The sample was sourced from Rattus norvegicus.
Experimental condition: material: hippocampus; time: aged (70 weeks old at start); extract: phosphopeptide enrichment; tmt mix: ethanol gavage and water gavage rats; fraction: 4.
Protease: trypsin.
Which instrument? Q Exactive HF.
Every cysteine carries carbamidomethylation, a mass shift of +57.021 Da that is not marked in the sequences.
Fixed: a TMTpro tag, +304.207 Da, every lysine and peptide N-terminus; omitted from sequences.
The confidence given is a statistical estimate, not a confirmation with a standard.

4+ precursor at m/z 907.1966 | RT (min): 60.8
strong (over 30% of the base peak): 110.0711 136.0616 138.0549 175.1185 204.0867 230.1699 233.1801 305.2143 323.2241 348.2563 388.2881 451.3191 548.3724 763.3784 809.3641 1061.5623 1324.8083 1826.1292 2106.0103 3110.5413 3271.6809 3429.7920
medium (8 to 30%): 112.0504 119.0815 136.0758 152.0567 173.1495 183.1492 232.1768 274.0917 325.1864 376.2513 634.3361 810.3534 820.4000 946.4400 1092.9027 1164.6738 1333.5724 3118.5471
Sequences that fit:
1. AEEEGGS[Phospho]EEEVGDKS[Phospho]PQESKK [very likely, 90%]
Theoretical neutral mass: 3624.7591 Da
Precursor error: -0.5 ppm
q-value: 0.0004
Observed mass: 3624.757 Da
Order not shown by the fragments: G6-S15, P16-K20
Marked peaks: 305.2143 whole tag, 348.2563 a1, 376.2513 b1, 451.3191 y1, 634.3361 b3, 763.3784 b4, 820.4000 b5, 946.4400 b7-H3PO4, 1324.8083 y6, 1333.5724 b10-H3PO4, 1826.1292 y8-H3PO4